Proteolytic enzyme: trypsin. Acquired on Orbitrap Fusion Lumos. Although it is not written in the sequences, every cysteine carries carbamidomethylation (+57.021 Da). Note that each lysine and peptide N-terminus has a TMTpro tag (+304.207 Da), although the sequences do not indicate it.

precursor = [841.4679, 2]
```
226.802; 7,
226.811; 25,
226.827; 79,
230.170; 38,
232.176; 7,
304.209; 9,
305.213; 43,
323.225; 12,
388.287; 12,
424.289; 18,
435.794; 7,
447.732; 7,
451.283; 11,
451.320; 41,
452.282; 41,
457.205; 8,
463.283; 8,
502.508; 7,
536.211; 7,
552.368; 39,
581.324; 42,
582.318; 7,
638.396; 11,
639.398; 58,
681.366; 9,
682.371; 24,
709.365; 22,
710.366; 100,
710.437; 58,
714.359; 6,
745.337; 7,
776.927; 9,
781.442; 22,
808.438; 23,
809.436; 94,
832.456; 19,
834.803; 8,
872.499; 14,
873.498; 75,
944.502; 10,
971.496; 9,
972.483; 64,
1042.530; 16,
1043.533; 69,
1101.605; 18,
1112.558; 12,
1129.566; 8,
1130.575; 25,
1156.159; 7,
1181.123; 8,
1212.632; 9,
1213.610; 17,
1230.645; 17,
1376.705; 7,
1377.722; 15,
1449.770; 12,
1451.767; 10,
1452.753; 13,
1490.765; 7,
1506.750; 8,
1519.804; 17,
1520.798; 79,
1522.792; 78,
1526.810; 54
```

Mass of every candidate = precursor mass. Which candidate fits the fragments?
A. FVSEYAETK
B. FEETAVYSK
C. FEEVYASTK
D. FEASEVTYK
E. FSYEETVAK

Choice C (FEEVYASTK).

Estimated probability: 0.99
Fragment ions:
mz,ion
710.37,b3
809.44,b4
873.50,y5
1043.53,b6
639.40,y3
710.44,y4
305.21,whole tag
581.32,b2
452.28,b1
451.32,y1
552.37,y2
1130.58,b7
682.37,a3
781.44,a4
832.46,precursor-H2O^2+
424.29,a1
1101.61,y7
1213.61,b8-H2O
1230.65,y8
1112.56,b7-H2O
1212.63,y8-H2O